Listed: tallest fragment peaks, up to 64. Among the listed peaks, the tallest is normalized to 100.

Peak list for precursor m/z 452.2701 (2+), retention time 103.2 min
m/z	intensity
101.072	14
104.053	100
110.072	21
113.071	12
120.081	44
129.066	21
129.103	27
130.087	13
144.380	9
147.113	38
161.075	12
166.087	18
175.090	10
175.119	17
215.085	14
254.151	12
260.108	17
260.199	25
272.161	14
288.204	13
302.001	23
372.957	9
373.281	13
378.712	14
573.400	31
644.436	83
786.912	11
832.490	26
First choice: AGMASIILK (prob. 99%)
Bond coverage: 7 of 8; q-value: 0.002; Taxon: Homo sapiens; Observed mass: 902.526 Da
Annotated peaks: 101.072: a2+, 104.053: imm(M), 129.066: b2+, 129.103: y1-H2O+, 130.087: y1-NH3+, 147.113: y1+, 254.151: int ASI-H2O, 260.108: b3+, 260.199: y2+, 272.161: int ASI, 373.281: y3+, 573.400: y5+, 644.436: y6+, 832.490: y8+

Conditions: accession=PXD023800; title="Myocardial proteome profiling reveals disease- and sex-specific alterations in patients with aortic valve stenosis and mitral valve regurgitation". This one is from Homo sapiens. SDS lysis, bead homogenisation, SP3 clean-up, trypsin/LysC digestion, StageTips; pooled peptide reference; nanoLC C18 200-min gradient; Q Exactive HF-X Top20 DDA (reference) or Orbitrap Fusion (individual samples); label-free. The protease used was trypsin. These are HCD spectra.